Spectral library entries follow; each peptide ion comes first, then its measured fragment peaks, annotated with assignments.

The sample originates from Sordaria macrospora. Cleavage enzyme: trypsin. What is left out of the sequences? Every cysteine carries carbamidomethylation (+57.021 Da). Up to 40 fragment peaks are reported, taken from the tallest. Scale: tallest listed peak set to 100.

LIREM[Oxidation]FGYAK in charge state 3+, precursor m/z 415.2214
86.09 100
120.08 20 imm. F
129.10 46 y1-H2O
130.09 25 y1-NH3
136.08 31 imm. Y
147.11 37 y1
175.12 9
199.18 33 a2
218.15 24 y2
284.19 11
317.18 6
357.72 8
360.20 18
366.68 8
381.21 8 y3
438.23 19 y4
477.24 29 y8-CH4SO 2+
509.25 26 y8 2+
515.29 14
516.29 48
585.30 8 y5
586.37 20
614.36 32
629.37 13
659.36 7 b5
732.36 13
736.34 7
750.36 8
784.46 9
800.33 6
807.38 6
849.43 9
871.36 7
892.46 7
913.43 10
920.47 8
956.46 7
984.45 9
1066.57 71 y9-CH4SO
1130.57 60 y9
Probability: 99%